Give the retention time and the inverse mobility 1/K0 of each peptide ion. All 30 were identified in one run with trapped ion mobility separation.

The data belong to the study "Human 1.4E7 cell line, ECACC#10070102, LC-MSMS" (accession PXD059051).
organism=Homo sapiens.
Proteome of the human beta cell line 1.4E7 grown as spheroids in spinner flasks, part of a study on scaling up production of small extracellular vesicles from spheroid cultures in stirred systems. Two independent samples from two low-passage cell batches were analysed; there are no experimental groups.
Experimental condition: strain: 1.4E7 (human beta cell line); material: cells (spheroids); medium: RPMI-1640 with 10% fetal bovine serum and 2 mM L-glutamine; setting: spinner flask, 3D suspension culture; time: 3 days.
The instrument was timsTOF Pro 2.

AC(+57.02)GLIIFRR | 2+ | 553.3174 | 26.2 min | 0.903
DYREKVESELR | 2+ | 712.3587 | 17.8 min | 1.013
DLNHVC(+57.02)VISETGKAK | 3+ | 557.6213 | 15.3 min | 0.848
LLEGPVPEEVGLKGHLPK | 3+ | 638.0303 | 27.1 min | 0.920
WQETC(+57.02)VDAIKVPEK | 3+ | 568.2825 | 23.4 min | 0.858
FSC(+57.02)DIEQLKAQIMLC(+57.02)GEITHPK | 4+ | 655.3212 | 35.7 min | 0.913
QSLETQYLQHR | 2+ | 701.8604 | 17.2 min | 0.978
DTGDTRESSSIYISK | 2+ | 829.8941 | 13.5 min | 1.062
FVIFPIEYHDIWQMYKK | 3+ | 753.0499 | 41.3 min | 0.942
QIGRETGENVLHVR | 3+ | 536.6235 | 14.5 min | 0.822
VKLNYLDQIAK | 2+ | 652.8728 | 26.5 min | 0.979
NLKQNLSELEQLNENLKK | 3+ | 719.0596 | 32.4 min | 0.969
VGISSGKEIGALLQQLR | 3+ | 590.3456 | 38.3 min | 0.883
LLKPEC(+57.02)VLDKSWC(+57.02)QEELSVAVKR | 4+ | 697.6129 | 31.9 min | 0.946
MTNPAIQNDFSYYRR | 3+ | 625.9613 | 25.1 min | 0.855
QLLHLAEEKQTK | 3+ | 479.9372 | 12.8 min | 0.783
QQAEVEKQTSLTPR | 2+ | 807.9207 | 10.0 min | 1.085
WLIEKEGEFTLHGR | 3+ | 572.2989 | 28.0 min | 0.842
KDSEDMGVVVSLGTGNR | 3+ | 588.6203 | 25.0 min | 0.871
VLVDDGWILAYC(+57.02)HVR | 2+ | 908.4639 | 37.3 min | 1.169
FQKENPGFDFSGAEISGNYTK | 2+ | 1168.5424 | 29.1 min | 1.235
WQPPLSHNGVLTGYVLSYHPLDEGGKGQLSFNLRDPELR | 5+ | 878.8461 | 37.4 min | 1.080
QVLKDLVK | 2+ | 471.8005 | 15.6 min | 0.824
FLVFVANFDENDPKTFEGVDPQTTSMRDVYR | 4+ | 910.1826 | 38.5 min | 1.054
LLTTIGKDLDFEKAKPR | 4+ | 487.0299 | 25.1 min | 0.764
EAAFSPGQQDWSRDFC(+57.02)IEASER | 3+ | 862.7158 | 33.2 min | 0.951
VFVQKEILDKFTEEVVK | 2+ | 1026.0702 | 36.1 min | 1.227
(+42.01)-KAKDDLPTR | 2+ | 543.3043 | 9.7 min | 0.853
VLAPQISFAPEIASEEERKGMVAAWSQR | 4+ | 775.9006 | 36.7 min | 0.964
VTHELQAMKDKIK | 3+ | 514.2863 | 12.1 min | 0.785